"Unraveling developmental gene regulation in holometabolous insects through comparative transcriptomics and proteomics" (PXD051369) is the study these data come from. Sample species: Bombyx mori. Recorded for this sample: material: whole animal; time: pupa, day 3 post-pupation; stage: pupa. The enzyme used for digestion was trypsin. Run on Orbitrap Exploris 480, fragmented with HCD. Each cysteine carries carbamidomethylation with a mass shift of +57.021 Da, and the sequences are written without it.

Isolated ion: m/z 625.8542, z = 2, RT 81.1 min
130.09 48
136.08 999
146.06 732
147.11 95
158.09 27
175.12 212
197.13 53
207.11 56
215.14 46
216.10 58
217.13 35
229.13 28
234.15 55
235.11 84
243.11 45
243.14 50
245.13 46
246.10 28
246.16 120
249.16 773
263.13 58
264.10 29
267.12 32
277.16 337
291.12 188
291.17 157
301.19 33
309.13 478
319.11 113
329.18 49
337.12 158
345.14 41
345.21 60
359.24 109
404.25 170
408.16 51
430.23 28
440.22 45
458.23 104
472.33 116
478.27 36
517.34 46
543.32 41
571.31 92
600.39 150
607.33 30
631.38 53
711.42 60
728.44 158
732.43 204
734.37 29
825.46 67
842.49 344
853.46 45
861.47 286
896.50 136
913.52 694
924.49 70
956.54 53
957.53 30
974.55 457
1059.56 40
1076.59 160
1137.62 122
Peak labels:
- Y immonium, 136.08
- a2+, 249.16
- y9+, 974.55
- b2+, 277.16
- y8+, 861.47
- y7+, 732.43
- y4+, 404.25
- y3+, 291.17
- y10+, 1137.62
- LETN internal, 458.23
- y1+, 147.11
- TN internal, 216.10
- y2+, 234.15
- y6+, 631.38
- y9-H2O+, 956.54
- LE internal, 243.14
- TNI internal, 329.18
- y1-NH3+, 130.09
- LE-CO internal, 215.14
- y5+, 517.34
- ETN internal, 345.14
- y9-NH3+, 957.53
- b6+, 734.37
Candidate: IYLETNIIGSK
Confidence in the match: near certain
Modifications: none; Monoisotopic mass: 1249.6918 Da; Intensity explained: 46%; Cleavages seen: 10 of 10; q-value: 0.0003; Measured neutral mass: 1249.694 Da; Stretches of unproven order: none